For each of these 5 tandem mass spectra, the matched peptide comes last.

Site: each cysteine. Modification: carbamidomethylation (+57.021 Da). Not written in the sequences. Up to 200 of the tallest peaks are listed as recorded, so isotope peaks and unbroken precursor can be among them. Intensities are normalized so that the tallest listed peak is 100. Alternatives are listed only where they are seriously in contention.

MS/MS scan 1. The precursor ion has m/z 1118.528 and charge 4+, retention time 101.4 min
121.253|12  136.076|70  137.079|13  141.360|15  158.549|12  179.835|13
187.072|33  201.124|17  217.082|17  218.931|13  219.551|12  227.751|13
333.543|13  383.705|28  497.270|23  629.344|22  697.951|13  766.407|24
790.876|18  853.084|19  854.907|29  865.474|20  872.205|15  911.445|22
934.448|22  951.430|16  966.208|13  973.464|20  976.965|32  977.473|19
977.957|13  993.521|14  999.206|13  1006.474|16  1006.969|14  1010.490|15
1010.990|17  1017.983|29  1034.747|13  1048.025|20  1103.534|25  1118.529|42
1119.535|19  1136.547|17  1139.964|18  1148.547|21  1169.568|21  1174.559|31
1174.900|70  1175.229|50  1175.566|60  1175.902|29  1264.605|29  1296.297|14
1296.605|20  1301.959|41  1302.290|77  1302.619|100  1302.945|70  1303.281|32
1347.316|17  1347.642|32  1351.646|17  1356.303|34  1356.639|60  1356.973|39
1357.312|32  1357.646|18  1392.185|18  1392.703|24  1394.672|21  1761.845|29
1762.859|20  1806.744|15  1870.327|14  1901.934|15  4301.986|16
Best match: MREIVHVQAGQCGNQIGSKFWEIISDEHGVDPNGNYIGES
Match confidence: 90%
Peak assignments: 629.344 b5+; 766.407 b6+; 383.705 b6++; 865.474 b7+; 993.521 b8+; 497.270 b8++; 790.876 b14++; 854.907 b15++; 911.445 b16++; 1174.559 b31+++; 1301.959 b35+++; 1356.303 b36+++; 217.082 y2-H2O+; 1118.529 precursor++++; 136.076 imm Y; 137.079 imm Y M+1; 1174.900 b31+++ M+1; 1175.229 b31+++ M+2; 1175.566 b31+++ M+3; 1302.290 b35+++ M+1; 1302.619 b35+++ M+2; 1302.945 b35+++ M+3; 1356.639 b36+++ M+1; 1356.973 b36+++ M+2; 1357.312 b36+++ M+3

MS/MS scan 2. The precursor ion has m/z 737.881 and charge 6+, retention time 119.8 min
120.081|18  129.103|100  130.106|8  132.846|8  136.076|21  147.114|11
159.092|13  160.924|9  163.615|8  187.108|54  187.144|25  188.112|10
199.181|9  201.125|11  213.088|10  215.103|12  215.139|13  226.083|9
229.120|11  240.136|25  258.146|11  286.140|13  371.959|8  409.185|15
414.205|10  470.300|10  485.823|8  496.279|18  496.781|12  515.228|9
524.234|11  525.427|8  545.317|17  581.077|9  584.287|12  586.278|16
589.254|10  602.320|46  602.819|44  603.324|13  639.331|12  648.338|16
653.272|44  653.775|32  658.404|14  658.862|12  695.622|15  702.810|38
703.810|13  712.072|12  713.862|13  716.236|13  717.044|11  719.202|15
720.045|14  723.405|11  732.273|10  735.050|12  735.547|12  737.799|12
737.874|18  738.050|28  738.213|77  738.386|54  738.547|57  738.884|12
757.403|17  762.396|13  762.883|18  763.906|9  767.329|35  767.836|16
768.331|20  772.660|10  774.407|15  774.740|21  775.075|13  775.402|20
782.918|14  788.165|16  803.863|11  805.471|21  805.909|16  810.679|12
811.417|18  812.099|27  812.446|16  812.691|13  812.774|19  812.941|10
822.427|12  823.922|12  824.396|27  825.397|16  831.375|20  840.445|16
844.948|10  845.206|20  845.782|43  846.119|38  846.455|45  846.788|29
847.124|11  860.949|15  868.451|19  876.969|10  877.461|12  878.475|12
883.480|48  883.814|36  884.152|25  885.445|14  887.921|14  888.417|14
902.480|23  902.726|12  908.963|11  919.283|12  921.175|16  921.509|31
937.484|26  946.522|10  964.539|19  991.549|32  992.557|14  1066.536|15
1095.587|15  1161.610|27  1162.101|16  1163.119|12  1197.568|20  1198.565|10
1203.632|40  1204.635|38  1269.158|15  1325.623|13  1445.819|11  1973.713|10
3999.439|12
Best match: DKRAGECTEEEVEKIITIMSNPRQYKIPDWFLNRQK
Match confidence: 99%
Peak assignments: 147.114 y1+; 545.317 y4+; 658.404 y5+; 805.471 y6+; 991.549 y7+; 496.279 y7++; 1203.632 y9+; 602.320 y9++; 658.862 y10++; 946.522 y14++; 1095.587 y17++; 774.407 y18+++; 812.099 y19+++; 845.782 y20+++; 883.480 y21+++; 921.175 y22+++; 409.185 b7++; 524.234 b9++; 653.272 b11++; 702.810 b12++; 767.329 b13++; 831.375 b14++; 887.921 b15++; 129.103 y1-H2O+; 258.146 y2-NH3+; 639.331 b6-H2O+; 515.228 b9-H2O++; 735.050 precursor-NH3^6; 470.300 int. VEKI; 120.081 imm F; 136.076 imm Y; 159.092 imm W; 130.106 y1-H2O+ M+1; 496.781 y7++ M+1; 602.819 y9++ M+1; 603.324 y9++ M+2; 653.775 b11++ M+1; 767.836 b13++ M+1; 768.331 b13++ M+2; 774.740 y18+++ M+1; 775.075 y18+++ M+2; 846.119 y20+++ M+1; 846.455 y20+++ M+2; 846.788 y20+++ M+3; 883.814 y21+++ M+1; 884.152 y21+++ M+2; 888.417 b15++ M+1; 921.509 y22+++ M+1; 992.557 y7+ M+1; 1204.635 y9+ M+1

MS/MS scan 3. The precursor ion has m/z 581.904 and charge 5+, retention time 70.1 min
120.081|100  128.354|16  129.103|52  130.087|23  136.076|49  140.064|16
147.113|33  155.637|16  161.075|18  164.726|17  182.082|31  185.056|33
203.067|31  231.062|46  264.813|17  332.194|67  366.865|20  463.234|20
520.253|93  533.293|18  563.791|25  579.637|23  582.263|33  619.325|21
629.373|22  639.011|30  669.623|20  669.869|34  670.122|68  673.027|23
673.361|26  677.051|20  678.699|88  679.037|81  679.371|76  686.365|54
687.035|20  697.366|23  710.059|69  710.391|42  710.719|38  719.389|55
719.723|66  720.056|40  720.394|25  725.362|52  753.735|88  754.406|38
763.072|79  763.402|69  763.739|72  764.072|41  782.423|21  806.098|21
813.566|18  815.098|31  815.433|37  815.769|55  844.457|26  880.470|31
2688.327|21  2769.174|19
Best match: DDAPRAVFPSIVGRPRHQGVMVGMGQK
Match confidence: 90%
Peak assignments: 147.113 y1+; 332.194 y3+; 463.234 y4+; 520.253 y5+; 619.325 y6+; 678.699 y19+++; 231.062 b2+; 725.362 b7+; 686.365 b19+++; 719.389 b20+++; 763.072 b21+++; 815.098 b23+++; 129.103 y1-H2O+; 130.087 y1-NH3+; 203.067 a2+; 697.366 a7+; 120.081 imm F; 679.037 y19+++ M+1; 679.371 y19+++ M+2; 719.723 b20+++ M+1; 720.056 b20+++ M+2; 720.394 b20+++ M+3; 763.402 b21+++ M+1; 763.739 b21+++ M+2; 764.072 b21+++ M+3; 815.433 b23+++ M+1; 815.769 b23+++ M+2

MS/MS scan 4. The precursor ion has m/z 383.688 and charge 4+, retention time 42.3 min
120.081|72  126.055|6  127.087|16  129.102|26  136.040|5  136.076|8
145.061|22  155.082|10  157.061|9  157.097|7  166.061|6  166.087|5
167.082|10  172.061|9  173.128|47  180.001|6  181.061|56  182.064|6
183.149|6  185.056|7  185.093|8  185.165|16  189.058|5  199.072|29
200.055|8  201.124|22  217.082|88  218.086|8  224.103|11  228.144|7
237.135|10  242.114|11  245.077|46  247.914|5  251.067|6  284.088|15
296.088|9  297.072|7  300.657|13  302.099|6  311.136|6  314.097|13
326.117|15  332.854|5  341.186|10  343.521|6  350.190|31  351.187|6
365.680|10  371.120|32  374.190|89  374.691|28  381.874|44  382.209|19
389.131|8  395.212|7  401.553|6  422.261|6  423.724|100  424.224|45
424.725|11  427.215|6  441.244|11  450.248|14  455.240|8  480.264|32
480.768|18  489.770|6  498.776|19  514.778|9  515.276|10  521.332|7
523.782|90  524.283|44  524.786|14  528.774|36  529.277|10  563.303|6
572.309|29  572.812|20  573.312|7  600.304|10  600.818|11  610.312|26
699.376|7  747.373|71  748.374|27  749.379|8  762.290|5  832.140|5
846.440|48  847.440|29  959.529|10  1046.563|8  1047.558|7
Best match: DESGPSIVHRKCF
Match confidence: 99%
Peak assignments: 166.087 y1+; 326.117 y2+; 610.312 y4+; 747.373 y5+; 374.190 y5++; 846.440 y6+; 423.724 y6++; 959.529 y7+; 480.264 y7++; 1046.563 y8+; 523.782 y8++; 572.309 y9++; 381.874 y9+++; 600.818 y10++; 245.077 b2+; 389.131 b4+; 365.680 y5-NH3++; 514.778 y8-H2O++; 563.303 y9-H2O++; 314.097 b3-H2O+; 371.120 b4-H2O+; 217.082 a2+; 127.087 int. GP-CO; 145.061 int. SG; 155.082 int. GP; 157.097 int. PS-CO; 167.082 int. PS-H2O; 173.128 int. SI-CO; 185.093 int. PS; 201.124 int. SI; 224.103 int. SGP-H2O; 237.135 int. VH; 242.114 int. SGP; 422.261 int. HRK; 521.332 int. VHRK; 120.081 imm F; 218.086 a2+ M+1; 374.691 y5++ M+1; 382.209 y9+++ M+1; 424.224 y6++ M+1; 424.725 y6++ M+2; 480.768 y7++ M+1; 515.276 y8-H2O++ M+1; 524.283 y8++ M+1; 524.786 y8++ M+2; 572.812 y9++ M+1; 573.312 y9++ M+2; 748.374 y5+ M+1; 749.379 y5+ M+2; 847.440 y6+ M+1; 1047.558 y8+ M+1

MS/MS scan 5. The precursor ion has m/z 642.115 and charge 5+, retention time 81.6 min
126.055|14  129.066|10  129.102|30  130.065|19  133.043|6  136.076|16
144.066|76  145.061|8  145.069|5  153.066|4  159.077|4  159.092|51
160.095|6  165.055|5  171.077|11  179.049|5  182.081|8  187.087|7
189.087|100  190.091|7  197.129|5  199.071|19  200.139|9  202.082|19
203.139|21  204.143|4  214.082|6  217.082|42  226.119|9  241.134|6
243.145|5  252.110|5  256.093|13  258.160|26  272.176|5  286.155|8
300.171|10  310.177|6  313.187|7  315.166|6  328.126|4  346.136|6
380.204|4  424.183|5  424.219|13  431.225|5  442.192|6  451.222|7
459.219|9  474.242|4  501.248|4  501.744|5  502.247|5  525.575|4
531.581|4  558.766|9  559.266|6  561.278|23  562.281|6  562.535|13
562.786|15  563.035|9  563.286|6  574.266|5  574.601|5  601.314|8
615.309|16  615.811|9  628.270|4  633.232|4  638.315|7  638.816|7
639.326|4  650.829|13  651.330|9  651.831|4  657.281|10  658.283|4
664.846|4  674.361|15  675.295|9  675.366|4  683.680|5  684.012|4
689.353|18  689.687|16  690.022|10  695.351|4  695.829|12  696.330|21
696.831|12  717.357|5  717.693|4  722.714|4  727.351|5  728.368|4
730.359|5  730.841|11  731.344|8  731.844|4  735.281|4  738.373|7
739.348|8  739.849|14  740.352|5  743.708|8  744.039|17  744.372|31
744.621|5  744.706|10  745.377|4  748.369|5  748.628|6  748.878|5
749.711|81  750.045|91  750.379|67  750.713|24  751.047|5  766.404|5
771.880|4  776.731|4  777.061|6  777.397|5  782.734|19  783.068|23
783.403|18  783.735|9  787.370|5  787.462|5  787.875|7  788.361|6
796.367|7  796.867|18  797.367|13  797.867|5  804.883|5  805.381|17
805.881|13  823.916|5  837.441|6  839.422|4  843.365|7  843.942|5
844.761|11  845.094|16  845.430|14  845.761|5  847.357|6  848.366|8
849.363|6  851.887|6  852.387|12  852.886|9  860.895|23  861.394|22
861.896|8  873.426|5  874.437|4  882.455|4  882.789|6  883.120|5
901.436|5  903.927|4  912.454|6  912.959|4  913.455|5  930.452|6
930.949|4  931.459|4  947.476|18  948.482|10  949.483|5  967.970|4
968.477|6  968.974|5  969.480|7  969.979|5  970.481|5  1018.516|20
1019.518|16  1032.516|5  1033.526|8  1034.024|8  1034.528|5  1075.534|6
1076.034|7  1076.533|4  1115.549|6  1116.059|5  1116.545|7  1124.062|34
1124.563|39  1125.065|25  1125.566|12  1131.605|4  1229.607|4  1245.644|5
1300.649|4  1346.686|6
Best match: DTGSSNLWVPSKKCHYTNIACLLHNKY
Match confidence: 99%
Peak assignments: 182.081 y1+; 310.177 y2+; 424.219 y3+; 561.278 y4+; 674.361 y5+; 947.476 y7+; 474.242 y7++; 1018.516 y8+; 1131.605 y9+; 1245.644 y10+; 1346.686 y11+; 823.916 y13++; 903.927 y14++; 967.970 y15++; 1075.534 y17++; 717.357 y17+++; 1124.062 y18++; 749.711 y18+++; 782.734 y19+++; 844.761 y20+++; 882.455 y21+++; 217.082 b2+; 675.295 b7+; 730.359 b19+++; 930.452 y7-NH3+; 501.248 y8-NH3++; 664.846 y11-H2O++; 1115.549 y18-NH3++; 199.071 b2-H2O+; 256.093 b3-H2O+; 657.281 b7-H2O+; 843.365 b8-H2O+; 771.880 b14-H2O++; 189.087 a2+; 145.061 int. GS; 159.077 int. TG; 197.129 int. VP; 202.082 int. SN; 243.145 int. NK; 252.110 int. HN; 258.160 int. WV-CO; 272.176 int. LW-CO; 286.155 int. WV; 300.171 int. LW; 313.187 int. PSK; 315.166 int. SNL; 346.136 int. GSSN; 380.204 int. HNK; 601.314 int. PSKKC; 738.373 int. PSKKCH; 133.043 imm C(cam); 136.076 imm Y; 159.092 imm W; 160.095 imm W M+1; 190.091 a2+ M+1; 562.281 y4+ M+1; 658.283 b7-H2O+ M+1; 675.366 y5+ M+1; 717.693 y17+++ M+1; 750.045 y18+++ M+1; 750.379 y18+++ M+2; 750.713 y18+++ M+3; 783.068 y19+++ M+1; 783.403 y19+++ M+2; 783.735 y19+++ M+3; 845.094 y20+++ M+1; 845.430 y20+++ M+2; 845.761 y20+++ M+3; 882.789 y21+++ M+1; 883.120 y21+++ M+2; 931.459 y7-NH3+ M+1; 948.482 y7+ M+1; 949.483 y7+ M+2; 968.477 y15++ M+1; 968.974 y15++ M+2; 969.480 y15++ M+3; 1019.518 y8+ M+1; 1076.034 y17++ M+1; 1076.533 y17++ M+2; 1116.059 y18-NH3++ M+1; 1124.563 y18++ M+1; 1125.065 y18++ M+2; 1125.566 y18++ M+3

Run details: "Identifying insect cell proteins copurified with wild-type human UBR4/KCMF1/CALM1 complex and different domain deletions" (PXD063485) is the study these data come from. Organism: Trichoplusia ni. Protease used: Asp-N. The measurements used Orbitrap Exploris 480 as the mass spectrometer and HCD for fragmentation.